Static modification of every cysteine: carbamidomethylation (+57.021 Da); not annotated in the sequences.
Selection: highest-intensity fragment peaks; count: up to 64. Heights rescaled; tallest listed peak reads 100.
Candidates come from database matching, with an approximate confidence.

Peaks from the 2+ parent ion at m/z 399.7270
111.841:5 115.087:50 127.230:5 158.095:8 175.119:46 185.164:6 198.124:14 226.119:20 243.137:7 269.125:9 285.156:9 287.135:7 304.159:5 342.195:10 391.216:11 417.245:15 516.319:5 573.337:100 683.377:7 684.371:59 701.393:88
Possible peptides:
1. PQGVLER - 0.99
Modified residues: none; Formula: C34H59N11O11; Share of listed intensity explained: 83%; Bond coverage: 6 of 6; From protein: Beta-galactosidase (GLB1, P16278); Organism: Homo sapiens; Observed mass: 797.439 Da; Cleavage: one end was not made by the enzyme
Assignments: 175.119 = y1 +R, 304.159 = y2 +E, 417.245 = y3 +L, 516.319 = y4 +V, 573.337 = y5 +G, 701.393 = y6 +Q, 226.119 = b2 +PQ, 158.095 = y1-NH3, 287.135 = y2-NH3, 683.377 = y6-H2O, 684.371 = y6-NH3, 342.195 = y6-H2O^2+, 198.124 = a2, 391.216 = precursor-NH3^2+, 285.156 = internal-QGV

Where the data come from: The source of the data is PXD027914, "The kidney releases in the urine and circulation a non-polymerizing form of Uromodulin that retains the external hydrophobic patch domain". The sample originates from Homo sapiens. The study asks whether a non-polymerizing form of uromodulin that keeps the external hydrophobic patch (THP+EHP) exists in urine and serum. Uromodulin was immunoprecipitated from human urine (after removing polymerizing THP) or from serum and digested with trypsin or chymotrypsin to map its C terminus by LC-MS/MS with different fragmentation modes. The digesting enzyme was trypsin. Fragmentation = HCD.